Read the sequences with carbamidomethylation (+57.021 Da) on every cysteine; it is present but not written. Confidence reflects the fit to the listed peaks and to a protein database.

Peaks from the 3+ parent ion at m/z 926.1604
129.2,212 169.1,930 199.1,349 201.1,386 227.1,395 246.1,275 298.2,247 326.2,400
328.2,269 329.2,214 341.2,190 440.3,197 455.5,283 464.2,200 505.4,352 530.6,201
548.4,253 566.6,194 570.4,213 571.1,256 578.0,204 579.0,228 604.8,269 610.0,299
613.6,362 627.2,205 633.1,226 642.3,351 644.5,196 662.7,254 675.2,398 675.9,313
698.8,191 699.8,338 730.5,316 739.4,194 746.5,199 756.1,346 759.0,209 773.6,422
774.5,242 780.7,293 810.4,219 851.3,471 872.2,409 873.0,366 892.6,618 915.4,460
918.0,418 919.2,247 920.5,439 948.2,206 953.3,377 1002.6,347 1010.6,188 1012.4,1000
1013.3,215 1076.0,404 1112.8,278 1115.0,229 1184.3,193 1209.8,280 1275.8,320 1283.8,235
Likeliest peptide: LILATDPDREGEAISWHVIEALTAR
Posterior probability: 0.90
Alternative assignments: nothing close
Mods: none
Error: +1.4 ppm
Share of listed intensity explained: 23%
Bonds covered: 8 of 24
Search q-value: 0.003
Protein match: DNA topoisomerase 1 (topA, A0AAX3WAC4)
Organism: Methylorubrum extorquens
Precursor neutral mass: 2775.459 Da
Order not shown by the fragments: L3-T5, P7-A13, I14-W16, I19-T23, A24-R25
Annotation:
| m/z | ion |
|---|---|
| 199.1 | a2 |
| 227.1 | b2 |
| 246.1 | y2 |
| 505.4 | y9(2+) |
| 627.2 | b6 |
| 698.8 | y12(2+) |
| 756.1 | y20(3+) |
| 773.6 | y7 |
| 774.5 | y7+i |
| 920.5 | precursor-H2O(3+) |
| 953.3 | b17(2+) |
| 1002.6 | b18(2+) |
| 1076.0 | y19(2+) |
| 1275.8 | y23(2+) |

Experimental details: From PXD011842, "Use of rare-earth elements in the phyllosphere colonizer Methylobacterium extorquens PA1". Species sampled: Methylorubrum extorquens PA1. Sample details: strain: PA1; material: bacterial cells. Digestion of the proteins employed trypsin. Spectra were acquired by HCD fragmentation; the instrument was Orbitrap Fusion. Fragment m/z values are accurate only to about 0.5.